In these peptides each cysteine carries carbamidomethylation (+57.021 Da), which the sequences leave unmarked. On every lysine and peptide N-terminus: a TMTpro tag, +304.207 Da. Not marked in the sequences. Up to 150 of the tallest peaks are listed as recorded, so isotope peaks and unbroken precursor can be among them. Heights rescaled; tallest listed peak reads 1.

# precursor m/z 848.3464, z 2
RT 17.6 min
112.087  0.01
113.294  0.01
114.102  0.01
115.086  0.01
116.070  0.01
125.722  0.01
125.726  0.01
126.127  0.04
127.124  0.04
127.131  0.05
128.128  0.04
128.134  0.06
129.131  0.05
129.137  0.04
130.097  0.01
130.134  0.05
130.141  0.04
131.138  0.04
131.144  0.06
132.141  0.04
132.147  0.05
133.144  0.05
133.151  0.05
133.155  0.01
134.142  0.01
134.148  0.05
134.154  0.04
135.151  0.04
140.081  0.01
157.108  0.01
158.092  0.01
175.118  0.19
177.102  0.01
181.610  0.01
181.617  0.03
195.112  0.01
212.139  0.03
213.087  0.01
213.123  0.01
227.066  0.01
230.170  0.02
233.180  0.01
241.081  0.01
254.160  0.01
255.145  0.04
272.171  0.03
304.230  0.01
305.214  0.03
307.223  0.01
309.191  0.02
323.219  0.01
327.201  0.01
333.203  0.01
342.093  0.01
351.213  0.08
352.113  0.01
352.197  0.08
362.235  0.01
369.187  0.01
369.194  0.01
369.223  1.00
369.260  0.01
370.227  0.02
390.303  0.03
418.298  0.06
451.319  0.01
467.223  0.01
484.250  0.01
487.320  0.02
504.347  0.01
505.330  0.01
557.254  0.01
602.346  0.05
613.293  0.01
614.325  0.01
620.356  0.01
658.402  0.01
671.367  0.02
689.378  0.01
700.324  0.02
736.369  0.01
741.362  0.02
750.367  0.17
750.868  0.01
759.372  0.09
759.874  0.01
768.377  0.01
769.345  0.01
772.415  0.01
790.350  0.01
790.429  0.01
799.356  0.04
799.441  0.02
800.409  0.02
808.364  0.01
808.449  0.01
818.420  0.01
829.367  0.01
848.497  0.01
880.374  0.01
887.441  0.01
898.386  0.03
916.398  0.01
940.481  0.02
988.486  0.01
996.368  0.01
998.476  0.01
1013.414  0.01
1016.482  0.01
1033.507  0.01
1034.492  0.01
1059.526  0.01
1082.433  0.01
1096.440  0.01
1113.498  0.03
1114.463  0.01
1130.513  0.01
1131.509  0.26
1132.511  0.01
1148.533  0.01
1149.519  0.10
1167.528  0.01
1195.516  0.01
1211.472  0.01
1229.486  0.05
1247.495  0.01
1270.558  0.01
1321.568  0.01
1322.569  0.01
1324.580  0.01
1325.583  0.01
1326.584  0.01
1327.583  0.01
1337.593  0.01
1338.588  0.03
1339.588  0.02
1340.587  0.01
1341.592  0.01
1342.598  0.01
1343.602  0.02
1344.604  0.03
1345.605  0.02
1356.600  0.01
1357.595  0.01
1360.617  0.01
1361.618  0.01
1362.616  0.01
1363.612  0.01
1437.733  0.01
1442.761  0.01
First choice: IS(ph)DS(ph)ESEDPPR [98%]
PTMs: phosphorylation on S2 and phosphorylation on S4; Chemical formula: C57[13C]7H105N15[15N]2O32P2; Precursor error: +1.2 ppm; Share of listed intensity explained: 65%; Bond coverage: 9 of 10; Species: Homo sapiens; Residues whose order the peaks leave open: S2-D3
Peak identities: immonium R-NH3 (112.087), reporter ion (126.127), reporter ion (127.124), reporter ion (127.131), reporter ion (128.128), reporter ion (128.134), reporter ion (129.131), reporter ion (129.137), reporter ion (130.134), reporter ion (130.141), reporter ion (131.138), reporter ion (131.144), reporter ion (132.141), reporter ion (132.147), reporter ion (133.144), reporter ion (133.151), reporter ion (133.155), reporter ion (134.142), reporter ion (134.148), reporter ion (134.154), reporter ion (135.151), y1-H2O (157.108), y1-NH3 (158.092), y1 (175.118), internal PP (195.112), internal DP (213.087), y2-H2O (254.160), y2-NH3 (255.145), y2 (272.171), cleaved tag (305.214), y3-H2O (351.213), y3-NH3 (352.197), y3 (369.223), y3 isotope (370.227), a1 (390.303), b1 (418.298), y4-NH3 (467.223), y4 (484.250), b2-H3PO4 (487.320), b3-H3PO4 (602.346), y5 (613.293), b3 (700.324), b4-H3PO4 (769.345), precursor-H3PO4++ (799.356), y7 (829.367), b5-H3PO4 (898.386), b5 (996.368), y9-H3PO4 (1013.414), b7-H3PO4 (1114.463), b8-H3PO4 (1229.486)

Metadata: The biological material was derived from Homo sapiens. Recorded for this sample: strain: RPE1; material: cells; tmt mix: wild type and Cdh1 mutant, barasertib and untreated. The protease used was trypsin. These are HCD spectra acquired on Orbitrap Eclipse.